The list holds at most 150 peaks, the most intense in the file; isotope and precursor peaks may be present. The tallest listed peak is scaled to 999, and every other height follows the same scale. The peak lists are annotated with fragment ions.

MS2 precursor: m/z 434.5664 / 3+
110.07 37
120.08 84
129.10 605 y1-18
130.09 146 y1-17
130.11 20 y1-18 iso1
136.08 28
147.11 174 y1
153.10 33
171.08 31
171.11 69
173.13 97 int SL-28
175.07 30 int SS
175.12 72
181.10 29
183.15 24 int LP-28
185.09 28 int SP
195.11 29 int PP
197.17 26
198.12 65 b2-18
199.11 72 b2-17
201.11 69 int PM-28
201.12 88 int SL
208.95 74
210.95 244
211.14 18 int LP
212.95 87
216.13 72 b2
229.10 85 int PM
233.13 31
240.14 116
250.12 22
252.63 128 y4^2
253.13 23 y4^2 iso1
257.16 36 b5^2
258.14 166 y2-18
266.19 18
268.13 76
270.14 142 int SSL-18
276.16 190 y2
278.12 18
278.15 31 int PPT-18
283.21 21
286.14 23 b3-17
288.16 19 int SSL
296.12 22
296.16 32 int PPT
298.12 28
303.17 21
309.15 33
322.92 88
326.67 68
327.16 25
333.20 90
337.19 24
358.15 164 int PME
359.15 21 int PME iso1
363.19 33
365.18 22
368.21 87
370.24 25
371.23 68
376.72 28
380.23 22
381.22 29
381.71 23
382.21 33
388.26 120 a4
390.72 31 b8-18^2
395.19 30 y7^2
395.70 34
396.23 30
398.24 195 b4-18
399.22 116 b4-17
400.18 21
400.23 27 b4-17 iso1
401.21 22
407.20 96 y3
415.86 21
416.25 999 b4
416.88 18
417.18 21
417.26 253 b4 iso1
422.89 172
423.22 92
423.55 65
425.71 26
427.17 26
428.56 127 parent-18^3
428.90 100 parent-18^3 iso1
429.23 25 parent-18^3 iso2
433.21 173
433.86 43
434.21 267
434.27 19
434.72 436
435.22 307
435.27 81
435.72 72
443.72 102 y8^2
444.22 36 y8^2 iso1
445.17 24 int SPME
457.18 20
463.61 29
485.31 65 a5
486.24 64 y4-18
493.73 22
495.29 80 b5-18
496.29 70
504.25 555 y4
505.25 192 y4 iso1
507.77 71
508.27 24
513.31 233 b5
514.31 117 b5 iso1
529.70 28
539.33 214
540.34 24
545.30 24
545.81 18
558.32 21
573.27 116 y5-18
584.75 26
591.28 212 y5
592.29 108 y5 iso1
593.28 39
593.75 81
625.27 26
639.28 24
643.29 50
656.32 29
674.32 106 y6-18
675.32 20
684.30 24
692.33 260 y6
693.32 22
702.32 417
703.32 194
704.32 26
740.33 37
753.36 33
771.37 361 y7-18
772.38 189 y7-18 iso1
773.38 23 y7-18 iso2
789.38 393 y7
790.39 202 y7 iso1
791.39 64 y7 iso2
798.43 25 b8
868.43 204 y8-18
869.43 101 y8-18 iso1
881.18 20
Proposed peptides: {"KSSLPPTSPMEK": 0.99}
Mods: none
Molecular formula: C56H96N14O19S
Calculated monoisotopic mass: 1300.6697 Da
Mass error: +5.9 ppm
Bond coverage: 9 of 11
Organism: Homo sapiens
Precursor neutral mass: 1300.677 Da

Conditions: The sample was prepared from Homo sapiens. Digestion protease: trypsin. For these spectra the fragmentation method was HCD.